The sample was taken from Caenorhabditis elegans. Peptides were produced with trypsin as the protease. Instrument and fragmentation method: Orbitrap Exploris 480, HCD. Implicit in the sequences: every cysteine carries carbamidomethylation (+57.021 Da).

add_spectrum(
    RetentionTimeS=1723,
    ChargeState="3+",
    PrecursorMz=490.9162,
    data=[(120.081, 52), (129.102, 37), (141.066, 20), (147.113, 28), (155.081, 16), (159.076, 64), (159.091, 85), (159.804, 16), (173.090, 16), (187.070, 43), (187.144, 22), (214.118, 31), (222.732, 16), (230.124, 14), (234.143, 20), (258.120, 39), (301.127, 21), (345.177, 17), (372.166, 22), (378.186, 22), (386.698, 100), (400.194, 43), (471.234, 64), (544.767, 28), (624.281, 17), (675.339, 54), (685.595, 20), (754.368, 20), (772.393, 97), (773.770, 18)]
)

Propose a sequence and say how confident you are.
VNWAVEPGQQQSK, probability 99%

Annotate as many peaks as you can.
147.113: y1+ +K
234.143: y2+ +S
675.339: y6+
772.393: y7+ +P
386.698: y7++
214.118: b2+ +VN
400.194: b3+ +W
471.234: b4+ +A
129.102: y1-H2O+
345.177: y3-NH3+
173.090: y3-NH3++
378.186: y7-NH3++
155.081: int. PG
301.127: int. NW
372.166: int. NWA
159.091: immonium W

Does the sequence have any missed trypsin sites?
Zero missed sites.

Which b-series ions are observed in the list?
b2, b3 and b4.

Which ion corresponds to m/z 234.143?
You are looking at y2+ at m/z 234.143, which corresponds to the last 2 residues (SK), charge 1+.